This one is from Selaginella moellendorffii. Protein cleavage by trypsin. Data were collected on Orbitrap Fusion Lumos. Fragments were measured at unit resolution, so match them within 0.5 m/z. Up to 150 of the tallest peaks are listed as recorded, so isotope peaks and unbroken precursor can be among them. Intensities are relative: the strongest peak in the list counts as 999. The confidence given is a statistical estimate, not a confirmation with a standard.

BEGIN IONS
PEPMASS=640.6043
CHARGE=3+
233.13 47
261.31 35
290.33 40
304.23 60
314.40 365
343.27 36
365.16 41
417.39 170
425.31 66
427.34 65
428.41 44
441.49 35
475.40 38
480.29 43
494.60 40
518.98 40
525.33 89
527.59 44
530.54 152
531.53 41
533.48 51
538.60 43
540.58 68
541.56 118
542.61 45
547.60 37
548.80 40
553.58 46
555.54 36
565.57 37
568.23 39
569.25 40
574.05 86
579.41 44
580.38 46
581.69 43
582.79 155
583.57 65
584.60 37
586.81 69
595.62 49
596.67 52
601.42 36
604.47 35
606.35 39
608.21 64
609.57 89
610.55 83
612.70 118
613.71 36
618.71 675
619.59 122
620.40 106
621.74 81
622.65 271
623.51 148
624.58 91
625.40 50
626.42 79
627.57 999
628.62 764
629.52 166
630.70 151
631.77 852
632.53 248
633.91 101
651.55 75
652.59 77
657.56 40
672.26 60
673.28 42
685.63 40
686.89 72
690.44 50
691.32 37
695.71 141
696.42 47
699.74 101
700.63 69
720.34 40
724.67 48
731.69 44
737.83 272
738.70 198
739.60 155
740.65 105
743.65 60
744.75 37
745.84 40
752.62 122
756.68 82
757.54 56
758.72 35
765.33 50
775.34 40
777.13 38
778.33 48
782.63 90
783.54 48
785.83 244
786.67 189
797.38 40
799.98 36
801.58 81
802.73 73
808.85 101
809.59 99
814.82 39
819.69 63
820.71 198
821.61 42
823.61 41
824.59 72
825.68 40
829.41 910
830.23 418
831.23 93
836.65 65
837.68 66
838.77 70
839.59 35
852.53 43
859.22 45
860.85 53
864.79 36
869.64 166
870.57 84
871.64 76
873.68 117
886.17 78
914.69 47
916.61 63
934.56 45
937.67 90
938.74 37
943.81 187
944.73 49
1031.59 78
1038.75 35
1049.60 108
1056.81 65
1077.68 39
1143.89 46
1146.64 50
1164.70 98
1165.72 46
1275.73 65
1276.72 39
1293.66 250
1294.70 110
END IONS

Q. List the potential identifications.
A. EYHMEEDDDEPILER [almost certain, 99%]

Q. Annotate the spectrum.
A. y2 at 304.23, y3 at 417.39, y4 at 530.54, y5 at 627.57, y5^2 at 314.40, y6 at 756.68, b5 at 690.44, b7 at 934.56, b8 at 1049.60, b8^2 at 525.33, b9 at 1164.70, b9^2 at 582.79, b10 at 1293.66, b12^2 at 752.62, b13^2 at 808.85, b14^2 at 873.68, y5-H2O at 609.57, b9-H2O^2 at 574.05, y4+i at 531.53, b9+i at 1165.72, b10+i at 1294.70

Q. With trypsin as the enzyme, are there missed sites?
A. None were missed.

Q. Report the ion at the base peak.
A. m/z 627.57 is labelled y5, which refers to the last 5 residues (PILER), charge 1+.

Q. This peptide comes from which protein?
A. Nucleosome assembly protein (SELMODRAFT_443393, D8S0Z8), residues 157 to 171; the same sequence is also encoded elsewhere (other genes: 1).